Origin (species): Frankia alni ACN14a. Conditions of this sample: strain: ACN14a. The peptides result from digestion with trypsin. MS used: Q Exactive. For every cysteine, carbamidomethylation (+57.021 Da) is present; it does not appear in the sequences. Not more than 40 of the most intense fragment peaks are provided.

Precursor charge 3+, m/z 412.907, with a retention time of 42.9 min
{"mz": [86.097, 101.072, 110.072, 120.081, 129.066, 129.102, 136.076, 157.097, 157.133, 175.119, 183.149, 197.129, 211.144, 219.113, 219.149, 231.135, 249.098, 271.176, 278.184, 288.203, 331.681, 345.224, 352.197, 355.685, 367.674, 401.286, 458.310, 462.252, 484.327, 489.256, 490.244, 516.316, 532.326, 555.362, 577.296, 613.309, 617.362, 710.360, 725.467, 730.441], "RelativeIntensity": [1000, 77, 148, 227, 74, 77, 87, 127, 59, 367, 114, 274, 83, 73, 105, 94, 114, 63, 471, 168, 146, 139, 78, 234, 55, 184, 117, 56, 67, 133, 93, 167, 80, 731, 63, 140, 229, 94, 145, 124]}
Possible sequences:
1) QIQHLTDLLR, almost certain, 99%
Calculated mass: 1235.6986 Da; Explained intensity: 41%; Bonds covered: 6 of 9; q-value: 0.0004; Protein match: DNA 3'-5' helicase (FRAAL5342, Q0REX7); Protein positions: 84-93; Stretches of unproven order: Q1-H4
Ion assignments:
L/I immonium 86.097
a1 101.072
H immonium 110.072
y1 175.119
y2-NH3 271.176
y2 288.203
b3-H2O 352.197
y3 401.286
b4-H2O 489.256
b4-NH3 490.244
y4 516.316
y5 617.362
y6 730.441
Likely co-fragmented peptide: VGLPLVAR (2+), giving b2 157.097, y3 345.224, y4 458.310, y5 555.362, y7 725.467